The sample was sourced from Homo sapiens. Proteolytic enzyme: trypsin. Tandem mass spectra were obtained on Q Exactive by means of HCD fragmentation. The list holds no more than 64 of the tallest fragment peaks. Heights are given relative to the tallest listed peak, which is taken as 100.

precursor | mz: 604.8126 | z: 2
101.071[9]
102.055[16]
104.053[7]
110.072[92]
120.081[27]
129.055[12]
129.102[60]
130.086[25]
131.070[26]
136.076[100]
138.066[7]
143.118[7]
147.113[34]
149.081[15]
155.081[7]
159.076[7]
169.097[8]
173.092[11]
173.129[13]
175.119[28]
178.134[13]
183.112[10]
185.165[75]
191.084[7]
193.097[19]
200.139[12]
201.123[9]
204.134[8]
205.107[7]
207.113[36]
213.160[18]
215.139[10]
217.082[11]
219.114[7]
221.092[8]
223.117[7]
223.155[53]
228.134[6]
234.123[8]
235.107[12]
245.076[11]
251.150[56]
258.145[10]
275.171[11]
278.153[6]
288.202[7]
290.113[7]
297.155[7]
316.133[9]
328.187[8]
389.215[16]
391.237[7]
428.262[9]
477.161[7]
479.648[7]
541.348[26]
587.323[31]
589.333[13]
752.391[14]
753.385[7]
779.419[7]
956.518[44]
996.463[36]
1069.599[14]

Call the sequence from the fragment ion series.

With m/z 604.8126 and charge 2+, the precursor has a neutral mass of 1207.611 Da.

y ladder as read from the C-terminus, with water plus a proton (19.018) as the base:
y1 147.113: +128.095 = K
y2 204.134: +57.021 = G
y3 275.171: +71.037 = A
y4 389.215: +114.044 = N
y6 589.333: +200.118 = a gap that fits L/I + S, or T + V (order open)
y7 752.391: +163.058 = Y
y9 996.463: +244.072 = a gap that fits D + E, or M(+15.99) + P (order open)
Subtracting the last y ion from MH+: 212.15 = a gap that fits L/I + V (order open)

b series (read from the N-terminus; start 1.007, a proton):
b2 213.160: +212.153 = a gap that fits L/I + V (order open)
b3 328.187: +115.027 = D

Given the precursor mass, the b ion at 328.187 and the y ion at 752.391 break bonds that are 129.05 apart: E

Result: (212.153 Da)DEY(200.118 Da)NAGK, incomplete where a mass is shown.

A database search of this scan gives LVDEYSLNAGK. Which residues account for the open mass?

212.153 Da is LV, whose residues add up to 212.152.
200.118 Da is SL, whose residues add up to 200.116.
The peptide's calculated mass is 1207.608 Da.

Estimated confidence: 99%
Fragment matches:
y_1	147.113
y_2	204.134
y_3	275.171
y_4	389.215
y_6	589.333
y_7	752.391
y_9	996.463
b_2	213.160
b_3	328.187
y_1-H2O	129.102
y_1-NH3	130.086
y_3-NH3	258.145
a_2	185.165
Imm-E	102.055
Imm-Y	136.076